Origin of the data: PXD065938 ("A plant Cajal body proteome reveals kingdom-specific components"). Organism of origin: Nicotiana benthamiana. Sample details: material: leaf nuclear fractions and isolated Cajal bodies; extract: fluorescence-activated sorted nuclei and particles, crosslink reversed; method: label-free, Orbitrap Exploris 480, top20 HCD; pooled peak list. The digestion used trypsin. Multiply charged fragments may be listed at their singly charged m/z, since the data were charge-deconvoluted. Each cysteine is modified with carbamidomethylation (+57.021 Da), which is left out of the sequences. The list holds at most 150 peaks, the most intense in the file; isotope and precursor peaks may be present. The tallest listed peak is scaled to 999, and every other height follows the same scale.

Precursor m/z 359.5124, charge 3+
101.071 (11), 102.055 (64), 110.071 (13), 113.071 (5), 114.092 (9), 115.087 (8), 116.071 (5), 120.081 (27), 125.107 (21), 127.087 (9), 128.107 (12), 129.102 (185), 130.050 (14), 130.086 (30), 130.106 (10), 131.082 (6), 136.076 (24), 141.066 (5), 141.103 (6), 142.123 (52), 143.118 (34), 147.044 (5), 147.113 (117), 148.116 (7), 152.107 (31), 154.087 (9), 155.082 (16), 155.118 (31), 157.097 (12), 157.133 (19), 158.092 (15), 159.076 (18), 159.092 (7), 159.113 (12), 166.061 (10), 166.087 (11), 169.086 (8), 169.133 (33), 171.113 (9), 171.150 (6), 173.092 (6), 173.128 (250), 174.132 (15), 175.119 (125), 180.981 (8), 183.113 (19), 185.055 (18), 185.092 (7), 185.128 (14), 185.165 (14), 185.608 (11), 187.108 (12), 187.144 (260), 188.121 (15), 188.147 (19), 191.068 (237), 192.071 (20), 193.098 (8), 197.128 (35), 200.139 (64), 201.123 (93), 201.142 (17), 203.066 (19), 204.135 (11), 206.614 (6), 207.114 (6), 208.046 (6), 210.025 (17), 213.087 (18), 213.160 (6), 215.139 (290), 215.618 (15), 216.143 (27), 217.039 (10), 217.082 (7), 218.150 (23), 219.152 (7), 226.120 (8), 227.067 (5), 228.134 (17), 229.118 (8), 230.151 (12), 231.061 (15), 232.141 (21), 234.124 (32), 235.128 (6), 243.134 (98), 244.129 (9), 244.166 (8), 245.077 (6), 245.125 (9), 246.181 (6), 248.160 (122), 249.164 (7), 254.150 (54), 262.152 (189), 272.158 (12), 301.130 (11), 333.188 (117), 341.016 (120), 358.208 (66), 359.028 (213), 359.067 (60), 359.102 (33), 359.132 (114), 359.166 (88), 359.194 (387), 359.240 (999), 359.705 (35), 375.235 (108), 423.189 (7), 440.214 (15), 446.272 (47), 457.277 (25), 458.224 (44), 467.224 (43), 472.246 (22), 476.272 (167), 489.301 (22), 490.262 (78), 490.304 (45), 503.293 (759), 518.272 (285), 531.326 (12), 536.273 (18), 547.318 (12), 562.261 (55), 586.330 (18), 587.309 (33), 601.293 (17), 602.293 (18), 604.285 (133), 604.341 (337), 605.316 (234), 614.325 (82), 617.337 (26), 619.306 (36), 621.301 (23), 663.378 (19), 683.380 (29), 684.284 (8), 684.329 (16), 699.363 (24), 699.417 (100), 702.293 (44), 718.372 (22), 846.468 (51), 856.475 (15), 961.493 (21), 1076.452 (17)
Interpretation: DDKVEDLSR 0.90
Modifications: none | Calculated monoisotopic mass: 1075.5146 Da | Matched intensity: 10% | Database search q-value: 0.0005 | Measured neutral mass: 1075.515 Da | Order taken from the database: none
Peak identities: 262.152 -> y2, 175.119 -> y1, 375.235 -> y3, 490.262 -> y4, 102.055 -> imm E, 846.468 -> y7, 458.224 -> b4, 702.293 -> b6, 619.306 -> y5, 718.372 -> y6, 961.493 -> y8, 203.066 -> a2, 601.293 -> y5-H2O, 188.121 -> y3++, 158.092 -> y1-NH3, 440.214 -> b4-H2O, 231.061 -> b2, 245.125 -> y2-NH3, 684.284 -> b6-H2O